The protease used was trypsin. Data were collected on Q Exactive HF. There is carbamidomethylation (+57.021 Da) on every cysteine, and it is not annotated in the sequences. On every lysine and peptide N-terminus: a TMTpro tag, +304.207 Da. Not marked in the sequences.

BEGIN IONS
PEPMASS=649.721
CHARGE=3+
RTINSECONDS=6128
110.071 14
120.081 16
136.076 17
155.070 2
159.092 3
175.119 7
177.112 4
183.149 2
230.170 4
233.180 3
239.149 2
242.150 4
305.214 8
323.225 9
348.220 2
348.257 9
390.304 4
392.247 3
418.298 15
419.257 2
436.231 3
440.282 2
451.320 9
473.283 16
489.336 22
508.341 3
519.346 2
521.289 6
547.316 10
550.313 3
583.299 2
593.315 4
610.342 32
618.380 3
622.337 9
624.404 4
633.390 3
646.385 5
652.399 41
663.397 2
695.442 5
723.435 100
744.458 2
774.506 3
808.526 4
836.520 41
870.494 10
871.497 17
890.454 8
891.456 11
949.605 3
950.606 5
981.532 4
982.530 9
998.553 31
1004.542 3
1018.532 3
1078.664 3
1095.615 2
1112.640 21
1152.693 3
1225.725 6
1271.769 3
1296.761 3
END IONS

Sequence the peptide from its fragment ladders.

Charge 3+ and m/z 649.721 put the neutral mass of the precursor at 1946.141 Da.

Reading the y ions from the C-terminus, with water plus a proton (19.018) as the start:
y1 175.119: +156.101 = R
y(n) 473.283: +298.164 = residues not identified by this step
y(n) 610.342: +137.059 = H
y(n) 870.494: +260.152 = tentatively F + L/I, order unknown
y(n) 998.553: +128.059 = Q
Subtract the last y ion from the whole peptide (MH+): 948.60 = residues not identified by this step

b ions, from the N-terminus, starting at a proton (1.007):
b1 418.298: +417.291 = L/I with the terminal +304.21
b2 489.336: +71.038 = A
b3 652.399: +163.063 = Y
b4 723.435: +71.036 = A
b5 836.520: +113.085 = L/I
b6 949.605: +113.085 = L/I

Combined: LAYALLQ[260.152]H[298.164]R. These steps give only the mass of each gap. L stands for leucine or isoleucine, which have the same mass.

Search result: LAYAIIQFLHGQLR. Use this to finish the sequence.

260.152 Da is FL, whose residues add up to 260.152.
298.164 Da is GQL, whose residues add up to 298.164.
Its calculated mass is 1946.143 Da, and the precursor gives 1946.141.

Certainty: firm, 98%
Marked peaks:
m/z 110.071: imm. H
m/z 120.081: imm. F
m/z 136.076: imm. Y
m/z 175.119: y1
m/z 242.150: IQ internal
m/z 305.214: tag ion
m/z 390.304: a1
m/z 418.298: b1
m/z 436.231: LHGQ internal
m/z 473.283: y4
m/z 489.336: b2
m/z 593.315: y5-NH3
m/z 610.342: y5
m/z 624.404: a3
m/z 652.399: b3
m/z 695.442: a4
m/z 723.435: b4
m/z 808.526: a5
m/z 836.520: b5
m/z 870.494: y7
m/z 949.605: b6
m/z 981.532: y8-NH3
m/z 998.553: y8